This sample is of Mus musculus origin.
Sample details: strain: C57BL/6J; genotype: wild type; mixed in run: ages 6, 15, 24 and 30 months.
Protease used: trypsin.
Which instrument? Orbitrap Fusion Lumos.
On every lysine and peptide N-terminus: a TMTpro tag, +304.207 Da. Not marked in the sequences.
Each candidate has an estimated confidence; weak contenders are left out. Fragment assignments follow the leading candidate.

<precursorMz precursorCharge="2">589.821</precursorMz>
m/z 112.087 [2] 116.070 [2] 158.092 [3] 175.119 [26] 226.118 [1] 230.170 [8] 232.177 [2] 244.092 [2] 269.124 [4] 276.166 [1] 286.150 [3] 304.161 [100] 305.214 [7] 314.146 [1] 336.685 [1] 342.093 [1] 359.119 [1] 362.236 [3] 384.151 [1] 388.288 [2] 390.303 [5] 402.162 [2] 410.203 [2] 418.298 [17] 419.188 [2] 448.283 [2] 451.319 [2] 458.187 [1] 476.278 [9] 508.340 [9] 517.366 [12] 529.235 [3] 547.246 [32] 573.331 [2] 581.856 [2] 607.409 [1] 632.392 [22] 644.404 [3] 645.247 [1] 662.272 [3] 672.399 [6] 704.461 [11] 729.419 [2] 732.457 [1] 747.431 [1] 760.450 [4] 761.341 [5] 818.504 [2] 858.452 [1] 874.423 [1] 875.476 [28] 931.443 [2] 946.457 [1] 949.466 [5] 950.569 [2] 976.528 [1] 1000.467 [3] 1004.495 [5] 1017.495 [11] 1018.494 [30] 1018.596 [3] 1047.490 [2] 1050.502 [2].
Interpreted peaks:
- 304.16: y2
- 547.25: y4
- 875.48: b5
- 175.12: y1
- 632.39: b3
- 418.30: b1
- 517.37: b2
- 305.21: tag ion
- 761.34: y6
- 390.30: a1
- 760.45: b4
- 529.24: y4-H2O
- 158.09: y1-NH3
- 286.15: y2-H2O
- 662.27: y5
- 402.16: y3-NH3
- 419.19: y3
- 244.09: DQ internal
- 112.09: imm. R-NH3
- 645.25: y5-NH3
- 458.19: VDQD internal
- 858.45: b5-NH3
- 359.12: DQD internal
- 732.46: a4
Assignment: LVDQDER (confident, 99%)
Modifications: only the fixed ones
Monoisotopic mass: 1177.6264 Da
Intensity explained: 66%
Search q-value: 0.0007
Protein match: Complement factor I (Cfi, Q61129)
Protein positions: 134-140
Measured neutral mass: 1177.627 Da